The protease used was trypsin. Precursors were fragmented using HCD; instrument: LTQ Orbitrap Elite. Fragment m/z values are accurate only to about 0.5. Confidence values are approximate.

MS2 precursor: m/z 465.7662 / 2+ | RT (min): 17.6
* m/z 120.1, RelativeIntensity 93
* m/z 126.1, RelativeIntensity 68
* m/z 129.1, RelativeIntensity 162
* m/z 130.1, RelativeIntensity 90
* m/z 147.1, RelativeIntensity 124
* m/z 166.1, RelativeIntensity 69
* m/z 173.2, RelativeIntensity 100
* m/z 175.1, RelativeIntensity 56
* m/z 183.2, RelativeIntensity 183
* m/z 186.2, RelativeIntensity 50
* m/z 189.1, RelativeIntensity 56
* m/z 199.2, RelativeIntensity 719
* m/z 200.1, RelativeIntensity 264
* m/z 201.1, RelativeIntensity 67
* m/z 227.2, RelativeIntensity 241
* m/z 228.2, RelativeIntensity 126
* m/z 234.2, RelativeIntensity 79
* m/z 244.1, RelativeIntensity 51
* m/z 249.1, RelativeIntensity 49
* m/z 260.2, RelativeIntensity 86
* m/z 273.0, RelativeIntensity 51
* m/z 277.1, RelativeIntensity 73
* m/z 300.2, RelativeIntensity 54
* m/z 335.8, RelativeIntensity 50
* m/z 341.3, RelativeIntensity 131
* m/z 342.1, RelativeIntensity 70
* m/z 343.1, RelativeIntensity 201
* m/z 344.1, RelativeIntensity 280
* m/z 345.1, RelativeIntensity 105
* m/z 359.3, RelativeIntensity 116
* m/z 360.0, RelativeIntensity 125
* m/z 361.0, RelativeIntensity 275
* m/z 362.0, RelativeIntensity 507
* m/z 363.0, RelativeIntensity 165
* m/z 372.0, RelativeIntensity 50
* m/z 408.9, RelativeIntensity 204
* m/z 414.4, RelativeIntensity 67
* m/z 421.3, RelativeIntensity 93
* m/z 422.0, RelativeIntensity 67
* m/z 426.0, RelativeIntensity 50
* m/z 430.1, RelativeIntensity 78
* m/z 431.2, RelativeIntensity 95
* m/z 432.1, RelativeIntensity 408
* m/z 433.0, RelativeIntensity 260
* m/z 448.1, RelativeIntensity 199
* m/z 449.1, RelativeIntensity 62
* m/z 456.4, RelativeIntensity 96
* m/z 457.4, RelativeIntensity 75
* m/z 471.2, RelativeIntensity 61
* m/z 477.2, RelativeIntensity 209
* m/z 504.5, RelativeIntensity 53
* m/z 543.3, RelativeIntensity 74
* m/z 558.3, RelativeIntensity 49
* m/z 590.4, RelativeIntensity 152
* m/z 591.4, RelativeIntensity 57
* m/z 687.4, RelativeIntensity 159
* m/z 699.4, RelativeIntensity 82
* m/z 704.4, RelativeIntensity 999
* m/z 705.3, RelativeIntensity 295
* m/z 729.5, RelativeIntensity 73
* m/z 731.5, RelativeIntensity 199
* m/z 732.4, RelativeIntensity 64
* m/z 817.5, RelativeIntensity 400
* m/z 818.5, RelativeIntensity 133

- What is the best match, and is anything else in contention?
  ILNIDQSK - very high, 99%

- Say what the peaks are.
  y1-H2O at 129.1, y1 at 147.1, a2 at 199.2, b2 at 227.2, y2 at 234.2, b3 at 341.3, y3 at 362.0, y3 iso1 at 363.0, y4 at 477.2, y5 at 590.4, y5 iso1 at 591.4, y6-NH3 at 687.4, y6 at 704.4, y6 iso1 at 705.3, y7 at 817.5, y7 iso1 at 818.5

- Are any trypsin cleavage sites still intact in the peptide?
  None present.

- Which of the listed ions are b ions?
  b2 and b3.